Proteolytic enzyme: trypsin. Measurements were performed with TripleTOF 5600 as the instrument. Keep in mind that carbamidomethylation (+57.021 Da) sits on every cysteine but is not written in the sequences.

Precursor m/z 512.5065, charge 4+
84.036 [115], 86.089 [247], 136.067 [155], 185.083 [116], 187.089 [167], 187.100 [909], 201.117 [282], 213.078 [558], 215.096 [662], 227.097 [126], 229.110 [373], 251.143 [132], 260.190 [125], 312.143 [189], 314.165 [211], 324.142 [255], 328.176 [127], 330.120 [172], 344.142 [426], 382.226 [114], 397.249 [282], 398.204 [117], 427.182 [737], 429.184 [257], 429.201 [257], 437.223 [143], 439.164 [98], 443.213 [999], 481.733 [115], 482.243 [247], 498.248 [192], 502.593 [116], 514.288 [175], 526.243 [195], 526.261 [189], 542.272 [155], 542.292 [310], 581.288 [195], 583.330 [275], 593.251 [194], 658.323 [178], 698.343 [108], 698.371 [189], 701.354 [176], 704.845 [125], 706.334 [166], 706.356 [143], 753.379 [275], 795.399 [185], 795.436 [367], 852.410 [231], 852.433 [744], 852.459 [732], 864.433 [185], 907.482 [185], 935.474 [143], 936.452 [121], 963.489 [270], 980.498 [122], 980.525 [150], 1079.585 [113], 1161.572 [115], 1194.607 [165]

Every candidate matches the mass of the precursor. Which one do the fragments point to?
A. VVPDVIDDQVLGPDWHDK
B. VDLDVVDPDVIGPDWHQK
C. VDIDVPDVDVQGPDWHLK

C. In terms of matched b and y ions, the counts are 1 for A, 6 for B and 12 for C.

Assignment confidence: secure
Annotation:
397.25	y3 +HLK
583.33	y4 +W
698.37	y5 +D
398.20	y6++ +P
852.43	y7 +G
980.50	y8 +Q
1194.61	y10 +DV
704.85	y12++ +DV
753.38	y13++ +P
502.59	y13+++
443.21	b4
542.29	b5 +V
482.24	y8-NH3++
514.29	a5
427.18	int(DVPD)
429.20	int(DVDV)